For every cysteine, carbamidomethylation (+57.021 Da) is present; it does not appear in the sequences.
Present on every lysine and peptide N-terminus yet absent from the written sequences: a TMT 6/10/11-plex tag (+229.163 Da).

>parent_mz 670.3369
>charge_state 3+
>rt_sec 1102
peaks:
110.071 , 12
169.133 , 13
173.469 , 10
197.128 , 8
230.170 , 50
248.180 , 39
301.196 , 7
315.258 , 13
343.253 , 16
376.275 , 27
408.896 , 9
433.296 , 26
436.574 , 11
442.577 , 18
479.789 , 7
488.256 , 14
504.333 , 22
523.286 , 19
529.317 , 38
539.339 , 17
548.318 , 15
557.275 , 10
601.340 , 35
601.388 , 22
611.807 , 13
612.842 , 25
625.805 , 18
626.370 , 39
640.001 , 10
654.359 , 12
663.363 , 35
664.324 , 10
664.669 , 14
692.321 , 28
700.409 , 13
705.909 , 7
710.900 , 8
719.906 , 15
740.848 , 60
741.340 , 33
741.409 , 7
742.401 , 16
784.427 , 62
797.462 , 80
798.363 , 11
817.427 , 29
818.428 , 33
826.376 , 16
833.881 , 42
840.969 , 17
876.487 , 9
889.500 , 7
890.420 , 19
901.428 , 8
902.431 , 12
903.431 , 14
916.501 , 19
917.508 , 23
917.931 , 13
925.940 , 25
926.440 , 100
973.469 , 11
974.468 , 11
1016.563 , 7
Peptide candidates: no peptide assigned
Neutral mass: 2007.989 Da

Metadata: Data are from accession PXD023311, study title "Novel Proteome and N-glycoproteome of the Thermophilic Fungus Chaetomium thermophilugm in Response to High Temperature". The analysed material came from Thermochaetoides thermophila. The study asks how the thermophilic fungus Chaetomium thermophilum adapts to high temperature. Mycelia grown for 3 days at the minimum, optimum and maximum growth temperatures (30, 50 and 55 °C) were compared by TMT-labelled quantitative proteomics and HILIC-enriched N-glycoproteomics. Recorded for this sample: strain: CGMCC 3.17990; material: mycelium; medium: CCM medium; time: 3 days growth; temperature: 30, 50 and 55 °C mixed in one TMT set; fraction: 14. Protein digestion was performed with trypsin. MS/MS on Q Exactive Plus, fragmentation by HCD.